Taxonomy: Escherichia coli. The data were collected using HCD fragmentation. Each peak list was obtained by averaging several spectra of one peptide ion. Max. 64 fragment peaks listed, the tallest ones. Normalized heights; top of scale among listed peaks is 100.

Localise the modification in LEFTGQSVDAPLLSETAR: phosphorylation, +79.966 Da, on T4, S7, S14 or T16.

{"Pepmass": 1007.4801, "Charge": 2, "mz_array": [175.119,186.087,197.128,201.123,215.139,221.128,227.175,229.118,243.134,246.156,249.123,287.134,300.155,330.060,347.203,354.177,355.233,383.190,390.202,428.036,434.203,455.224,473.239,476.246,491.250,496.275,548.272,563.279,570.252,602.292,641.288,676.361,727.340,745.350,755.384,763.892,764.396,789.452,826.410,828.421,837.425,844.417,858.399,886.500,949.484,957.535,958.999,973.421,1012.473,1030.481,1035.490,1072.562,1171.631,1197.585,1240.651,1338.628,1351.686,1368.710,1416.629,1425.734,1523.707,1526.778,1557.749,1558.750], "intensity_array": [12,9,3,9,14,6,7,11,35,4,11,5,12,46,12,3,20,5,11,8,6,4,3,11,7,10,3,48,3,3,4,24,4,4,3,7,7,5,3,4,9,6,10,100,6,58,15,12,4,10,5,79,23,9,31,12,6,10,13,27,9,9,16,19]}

Localization to S7 is in line with b4 at 491.250, b5 at 548.272 and y14 at 1523.707; localization to T4 is not. What is seen for y8 at 886.500, y9 at 957.535 and y10 at 1072.562 fits S7 and does not fit S14. S7 fits y8 at 886.500, y9 at 957.535 and y10 at 1072.562; the alternative, T16, fails to. The residue carrying it is S7: LEFTGQS(ph)VDAPLLSETAR.

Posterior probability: 0.99
Identified fragments: y1 = 175.119, int(GQ) = 186.087, int(LS) = 201.123, a2 = 215.139, int(FT-CO) = 221.128, int(LL) = 227.175, b2 = 243.134, y2 = 246.156, int(FT) = 249.123, int(TGQ) = 287.134, y3 = 347.203, int(VDAP) = 383.190, b3 = 390.202, int(FTGQ) = 434.203, b4-H2O = 473.239, y4 = 476.246, b4 = 491.250, b5 = 548.272, y5 = 563.279, y6 = 676.361, b7-H3PO4 = 745.350, y15-H3PO4^2 = 763.892, y15-H3PO4^2 13C = 764.396, y7 = 789.452, y16-H3PO4^2 = 837.425, b8-H3PO4 = 844.417, y8 = 886.500, y9 = 957.535, b10-H3PO4 = 1030.481, y10 = 1072.562, y11 = 1171.631, y13-H3PO4 = 1368.710, y14-H3PO4 = 1425.734, y14 = 1523.707, y15-H3PO4 = 1526.778